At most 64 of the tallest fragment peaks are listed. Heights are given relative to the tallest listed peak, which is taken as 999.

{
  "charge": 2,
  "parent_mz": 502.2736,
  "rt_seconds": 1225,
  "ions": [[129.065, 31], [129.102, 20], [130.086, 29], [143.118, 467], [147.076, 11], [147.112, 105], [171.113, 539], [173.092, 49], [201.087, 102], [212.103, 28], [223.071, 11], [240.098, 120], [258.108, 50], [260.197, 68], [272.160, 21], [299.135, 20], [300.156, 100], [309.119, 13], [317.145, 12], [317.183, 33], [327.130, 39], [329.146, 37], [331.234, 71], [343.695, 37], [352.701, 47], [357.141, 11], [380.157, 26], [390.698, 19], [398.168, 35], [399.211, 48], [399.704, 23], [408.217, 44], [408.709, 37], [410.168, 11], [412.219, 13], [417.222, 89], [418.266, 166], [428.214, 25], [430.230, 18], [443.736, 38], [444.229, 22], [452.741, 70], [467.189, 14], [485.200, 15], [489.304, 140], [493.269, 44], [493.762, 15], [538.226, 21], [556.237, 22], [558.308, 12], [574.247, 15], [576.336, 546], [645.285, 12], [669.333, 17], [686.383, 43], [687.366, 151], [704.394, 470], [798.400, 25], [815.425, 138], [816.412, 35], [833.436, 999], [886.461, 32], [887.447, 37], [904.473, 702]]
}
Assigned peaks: 147.112 (y1); 260.197 (y2); 331.234 (y3); 418.266 (y4); 489.304 (y5); 576.336 (y6); 704.394 (y7); 352.701 (y7^2); 833.436 (y8); 417.222 (y8^2); 904.473 (y9); 452.741 (y9^2); 171.113 (b2); 300.156 (b3); 428.214 (b4); 129.102 (y1-H2O); 130.086 (y1-NH3); 686.383 (y7-H2O); 687.366 (y7-NH3); 343.695 (y7-H2O^2); 815.425 (y8-H2O); 816.412 (y8-NH3); 408.217 (y8-H2O^2); 408.709 (y8-NH3^2); 886.461 (y9-H2O); 887.447 (y9-NH3); 443.736 (y9-H2O^2); 444.229 (y9-NH3^2); 143.118 (a2); 272.160 (a3); 493.269 (parent-H2O^2); 493.762 (parent-NH3^2); 173.092 (int. AE-CO); 201.087 (int. AE); 240.098 (int. EQ-H2O); 258.108 (int. EQ); 317.145 (int. SASA); 329.146 (int. AEQ)
Assignment: VAEQSASALK (99%)
Theoretical neutral mass: 1002.5346 Da
Mass error: -1.9 ppm
Share of listed intensity explained: 91%
Backbone bonds with an ion: 9 of 9

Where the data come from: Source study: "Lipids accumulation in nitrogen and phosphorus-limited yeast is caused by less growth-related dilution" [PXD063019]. The study's record names Yarrowia lipolytica and Rhodotorula toruloides. Sample details: strain: IFO0880; material: cells; method: label-free data-dependent acquisition, Orbitrap Fusion Lumos. The digest was prepared with trypsin. Peptides were fragmented with HCD.